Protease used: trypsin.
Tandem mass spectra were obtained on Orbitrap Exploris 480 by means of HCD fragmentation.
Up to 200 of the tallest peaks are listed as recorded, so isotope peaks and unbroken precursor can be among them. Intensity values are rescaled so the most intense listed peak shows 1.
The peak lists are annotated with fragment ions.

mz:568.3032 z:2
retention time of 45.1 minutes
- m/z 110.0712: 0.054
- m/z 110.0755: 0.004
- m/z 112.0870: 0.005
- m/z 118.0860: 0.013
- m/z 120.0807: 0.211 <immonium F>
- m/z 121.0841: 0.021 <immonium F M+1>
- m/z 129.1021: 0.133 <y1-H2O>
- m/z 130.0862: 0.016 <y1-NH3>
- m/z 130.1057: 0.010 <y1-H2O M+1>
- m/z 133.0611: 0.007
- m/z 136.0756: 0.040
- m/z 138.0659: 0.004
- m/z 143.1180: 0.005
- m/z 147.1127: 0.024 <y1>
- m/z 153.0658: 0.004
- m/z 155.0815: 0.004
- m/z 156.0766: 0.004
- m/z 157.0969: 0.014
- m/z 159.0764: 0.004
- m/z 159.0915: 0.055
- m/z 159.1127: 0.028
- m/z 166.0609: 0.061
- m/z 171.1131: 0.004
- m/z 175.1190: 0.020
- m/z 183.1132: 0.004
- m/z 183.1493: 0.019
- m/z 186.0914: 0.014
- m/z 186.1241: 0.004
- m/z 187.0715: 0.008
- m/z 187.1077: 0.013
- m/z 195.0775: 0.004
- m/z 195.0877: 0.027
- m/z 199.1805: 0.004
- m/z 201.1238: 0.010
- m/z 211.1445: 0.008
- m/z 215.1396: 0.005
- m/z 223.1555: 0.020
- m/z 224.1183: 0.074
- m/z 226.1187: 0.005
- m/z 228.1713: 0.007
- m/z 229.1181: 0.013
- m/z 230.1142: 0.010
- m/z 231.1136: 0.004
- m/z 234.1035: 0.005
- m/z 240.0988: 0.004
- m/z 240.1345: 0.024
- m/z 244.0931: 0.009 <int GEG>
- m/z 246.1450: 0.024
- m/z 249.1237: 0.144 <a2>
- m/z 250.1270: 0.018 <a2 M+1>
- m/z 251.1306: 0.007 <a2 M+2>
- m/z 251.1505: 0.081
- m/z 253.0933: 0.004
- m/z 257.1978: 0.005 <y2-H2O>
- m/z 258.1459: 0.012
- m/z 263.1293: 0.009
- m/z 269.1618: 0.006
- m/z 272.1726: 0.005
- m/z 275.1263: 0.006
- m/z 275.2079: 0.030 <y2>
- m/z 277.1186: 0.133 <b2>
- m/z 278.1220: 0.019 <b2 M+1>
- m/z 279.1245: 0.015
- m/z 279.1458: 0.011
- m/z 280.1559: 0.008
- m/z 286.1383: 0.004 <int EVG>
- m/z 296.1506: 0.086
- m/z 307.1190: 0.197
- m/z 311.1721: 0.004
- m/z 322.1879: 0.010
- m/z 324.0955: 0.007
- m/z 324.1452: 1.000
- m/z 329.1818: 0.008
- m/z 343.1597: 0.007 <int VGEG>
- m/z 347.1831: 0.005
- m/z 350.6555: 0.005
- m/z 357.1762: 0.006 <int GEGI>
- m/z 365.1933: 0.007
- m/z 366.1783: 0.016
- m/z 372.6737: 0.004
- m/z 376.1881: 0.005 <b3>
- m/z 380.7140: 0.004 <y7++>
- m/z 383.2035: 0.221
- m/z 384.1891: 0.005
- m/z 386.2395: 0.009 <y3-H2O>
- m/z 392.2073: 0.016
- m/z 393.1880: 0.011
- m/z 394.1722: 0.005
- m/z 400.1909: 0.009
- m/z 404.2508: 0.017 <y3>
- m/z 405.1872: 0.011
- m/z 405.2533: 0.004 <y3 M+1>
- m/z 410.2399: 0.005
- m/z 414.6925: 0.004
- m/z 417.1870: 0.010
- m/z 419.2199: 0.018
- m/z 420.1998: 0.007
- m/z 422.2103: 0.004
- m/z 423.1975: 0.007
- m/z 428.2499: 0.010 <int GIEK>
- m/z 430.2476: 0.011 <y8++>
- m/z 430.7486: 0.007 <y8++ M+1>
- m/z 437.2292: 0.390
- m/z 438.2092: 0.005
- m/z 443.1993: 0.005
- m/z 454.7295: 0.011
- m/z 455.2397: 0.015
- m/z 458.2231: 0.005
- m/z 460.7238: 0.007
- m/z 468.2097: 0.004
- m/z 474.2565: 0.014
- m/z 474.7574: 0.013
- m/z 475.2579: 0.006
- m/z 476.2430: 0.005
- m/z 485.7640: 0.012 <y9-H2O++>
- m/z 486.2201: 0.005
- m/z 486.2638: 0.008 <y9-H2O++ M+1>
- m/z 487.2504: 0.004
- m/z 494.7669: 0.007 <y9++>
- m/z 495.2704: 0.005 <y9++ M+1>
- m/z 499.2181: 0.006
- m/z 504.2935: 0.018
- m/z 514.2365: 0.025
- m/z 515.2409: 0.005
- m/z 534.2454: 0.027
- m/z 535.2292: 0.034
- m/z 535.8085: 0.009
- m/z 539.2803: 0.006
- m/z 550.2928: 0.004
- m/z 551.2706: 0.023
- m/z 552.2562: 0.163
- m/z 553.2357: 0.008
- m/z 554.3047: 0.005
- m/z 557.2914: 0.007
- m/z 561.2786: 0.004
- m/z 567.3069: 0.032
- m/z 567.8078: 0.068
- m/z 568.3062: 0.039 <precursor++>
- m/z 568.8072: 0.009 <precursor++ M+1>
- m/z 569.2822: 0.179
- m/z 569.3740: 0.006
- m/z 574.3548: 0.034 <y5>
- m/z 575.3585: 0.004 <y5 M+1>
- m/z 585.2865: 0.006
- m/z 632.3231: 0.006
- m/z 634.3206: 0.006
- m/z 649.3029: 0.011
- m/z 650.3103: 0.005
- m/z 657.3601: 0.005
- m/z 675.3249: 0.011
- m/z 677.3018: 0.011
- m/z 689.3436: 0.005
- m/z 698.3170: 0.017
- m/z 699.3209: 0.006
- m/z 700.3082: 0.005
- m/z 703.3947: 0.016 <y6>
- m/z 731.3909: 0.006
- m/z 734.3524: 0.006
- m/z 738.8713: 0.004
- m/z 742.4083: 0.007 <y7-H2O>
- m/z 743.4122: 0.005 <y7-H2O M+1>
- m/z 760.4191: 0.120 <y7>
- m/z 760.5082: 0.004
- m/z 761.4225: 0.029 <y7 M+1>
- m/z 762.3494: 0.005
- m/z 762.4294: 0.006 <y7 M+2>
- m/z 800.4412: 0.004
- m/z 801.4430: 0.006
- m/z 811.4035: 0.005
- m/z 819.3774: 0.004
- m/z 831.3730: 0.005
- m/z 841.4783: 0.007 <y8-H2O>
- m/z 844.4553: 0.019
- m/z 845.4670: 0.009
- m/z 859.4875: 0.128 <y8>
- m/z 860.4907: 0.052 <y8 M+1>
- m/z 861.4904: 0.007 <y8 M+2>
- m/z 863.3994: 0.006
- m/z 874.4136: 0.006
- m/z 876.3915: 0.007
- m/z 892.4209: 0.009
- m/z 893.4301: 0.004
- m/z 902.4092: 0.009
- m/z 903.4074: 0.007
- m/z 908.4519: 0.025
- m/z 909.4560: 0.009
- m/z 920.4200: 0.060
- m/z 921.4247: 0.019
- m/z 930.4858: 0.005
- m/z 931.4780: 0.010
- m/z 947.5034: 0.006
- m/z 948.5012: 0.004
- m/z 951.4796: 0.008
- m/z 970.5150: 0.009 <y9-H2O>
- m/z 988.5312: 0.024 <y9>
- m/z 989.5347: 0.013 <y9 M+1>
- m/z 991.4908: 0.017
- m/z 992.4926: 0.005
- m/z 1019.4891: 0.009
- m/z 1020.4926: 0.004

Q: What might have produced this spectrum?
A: {"FEVGEGIEKK": "high, 99%"}

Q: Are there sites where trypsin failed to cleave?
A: Uncut after K9; total 1.

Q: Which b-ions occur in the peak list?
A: b2 and b3.